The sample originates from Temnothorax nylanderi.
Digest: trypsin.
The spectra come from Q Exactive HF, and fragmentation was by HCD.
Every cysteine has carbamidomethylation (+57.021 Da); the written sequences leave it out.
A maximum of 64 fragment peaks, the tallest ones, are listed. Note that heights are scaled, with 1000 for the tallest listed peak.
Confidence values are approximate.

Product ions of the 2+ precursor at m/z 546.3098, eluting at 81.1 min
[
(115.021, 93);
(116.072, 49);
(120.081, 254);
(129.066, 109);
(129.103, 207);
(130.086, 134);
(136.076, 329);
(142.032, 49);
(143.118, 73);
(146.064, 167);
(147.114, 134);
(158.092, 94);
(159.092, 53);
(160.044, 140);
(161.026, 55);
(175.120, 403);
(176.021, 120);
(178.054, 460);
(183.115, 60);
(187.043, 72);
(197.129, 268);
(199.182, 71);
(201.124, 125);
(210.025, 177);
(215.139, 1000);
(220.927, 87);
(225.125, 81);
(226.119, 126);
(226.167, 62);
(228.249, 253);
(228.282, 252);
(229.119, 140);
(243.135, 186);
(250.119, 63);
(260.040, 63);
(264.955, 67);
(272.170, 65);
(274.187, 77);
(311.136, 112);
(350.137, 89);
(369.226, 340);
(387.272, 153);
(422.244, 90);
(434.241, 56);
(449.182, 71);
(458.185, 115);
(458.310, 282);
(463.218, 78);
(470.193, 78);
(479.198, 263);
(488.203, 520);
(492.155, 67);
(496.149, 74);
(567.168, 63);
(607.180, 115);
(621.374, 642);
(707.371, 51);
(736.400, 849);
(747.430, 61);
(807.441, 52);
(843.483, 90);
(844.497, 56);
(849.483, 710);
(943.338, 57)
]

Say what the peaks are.
136.076 → immonium Y
158.092 → y(1)-NH3
175.120 → y(1)
201.124 → int ID-CO
215.139 → a(2)
225.125 → b(2)-H2O
229.119 → int ID
243.135 → b(2)
274.187 → y(2)
350.137 → int DYA
387.272 → y(3)
458.310 → y(4)
463.218 → int IDYA
621.374 → y(5)
736.400 → y(6)
849.483 → y(7)

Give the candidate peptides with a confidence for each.
EIIDYALVR (confidence 0.99)

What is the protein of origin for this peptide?
beta-N-acetylhexosaminidase (LOC112455105, A0A6J1PS29, Temnothorax curvispinosus), residues 279 to 287 (not unique: other genes encoding it, 1).

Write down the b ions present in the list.
b2.

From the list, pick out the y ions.
y1, y2, y3, y4, y5, y6 and y7.

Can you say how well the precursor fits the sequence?
That is an error of +2.6 ppm, since the calculated m/z is 546.3084.